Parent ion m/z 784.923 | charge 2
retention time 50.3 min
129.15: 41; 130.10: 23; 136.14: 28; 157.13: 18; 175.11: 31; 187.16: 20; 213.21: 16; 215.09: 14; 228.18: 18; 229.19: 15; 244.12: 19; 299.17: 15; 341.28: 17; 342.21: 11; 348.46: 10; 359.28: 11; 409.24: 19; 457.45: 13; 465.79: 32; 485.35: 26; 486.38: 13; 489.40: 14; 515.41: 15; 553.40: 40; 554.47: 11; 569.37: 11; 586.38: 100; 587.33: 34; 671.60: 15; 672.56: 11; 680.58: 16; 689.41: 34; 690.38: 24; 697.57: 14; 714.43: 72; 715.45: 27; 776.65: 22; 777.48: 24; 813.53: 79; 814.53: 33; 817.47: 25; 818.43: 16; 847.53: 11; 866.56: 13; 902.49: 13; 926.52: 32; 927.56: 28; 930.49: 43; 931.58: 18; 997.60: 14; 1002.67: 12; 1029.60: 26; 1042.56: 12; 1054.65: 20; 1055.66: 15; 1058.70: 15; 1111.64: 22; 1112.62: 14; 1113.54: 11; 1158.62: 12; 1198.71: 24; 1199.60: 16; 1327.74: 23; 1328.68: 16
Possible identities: {"RPVRENSSGARSPR": "99%"}
Modifications: none
Protein: Transcription factor SOX-3 (SOX3, P41225)
Protein's organism: Homo sapiens
Stretches of unproven order: R1-N6, S12-P13
Matched peaks:
129.15: 41 a1; 130.10: 23 ?; 136.14: 28 ?; 157.13: 18 y1-H2O; 175.11: 31 y1; 187.16: 20 ?; 213.21: 16 ?; 215.09: 14 ?; 228.18: 18 ?; 229.19: 15 ?; 244.12: 19 ?; 299.17: 15 ?; 341.28: 17 y3-H2O; 342.21: 11 ?; 348.46: 10 ?; 359.28: 11 y3; 409.24: 19 y8 2+; 457.45: 13 ?; 465.79: 32 ?; 485.35: 26 ?; 486.38: 13 ?; 489.40: 14 ?; 515.41: 15 y4; 553.40: 40 ?; 554.47: 11 ?; 569.37: 11 y5-NH3; 586.38: 100 y5; 587.33: 34 y5 13C; 671.60: 15 ?; 672.56: 11 ?; 680.58: 16 ?; 689.41: 34 ?; 690.38: 24 ?; 697.57: 14 ?; 714.43: 72 ?; 715.45: 27 ?; 776.65: 22 ?; 777.48: 24 ?; 813.53: 79 ?; 814.53: 33 ?; 817.47: 25 y8; 818.43: 16 y8 13C; 847.53: 11 ?; 866.56: 13 ?; 902.49: 13 ?; 926.52: 32 b8; 927.56: 28 ?; 930.49: 43 ?; 931.58: 18 ?; 997.60: 14 ?; 1002.67: 12 ?; 1029.60: 26 ?; 1042.56: 12 y10-H2O; 1054.65: 20 b10; 1055.66: 15 b10 13C; 1058.70: 15 ?; 1111.64: 22 ?; 1112.62: 14 ?; 1113.54: 11 ?; 1158.62: 12 ?; 1198.71: 24 y11-H2O; 1199.60: 16 y11-H2O 13C; 1327.74: 23 ?; 1328.68: 16 ?

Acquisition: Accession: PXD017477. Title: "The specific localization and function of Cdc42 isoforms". In terms of species, the sample is from Homo sapiens. Experimental condition: strain: HEK; material: cell lysate; extract: GFP-Trap immunoprecipitation, on-bead trypsin/LysC digest; time: 2 days after transfection. Proteolysis was carried out with trypsin. Fragmentation was carried out by HCD, with Orbitrap Fusion as the instrument. Fragment m/z values are accurate only to about 0.5.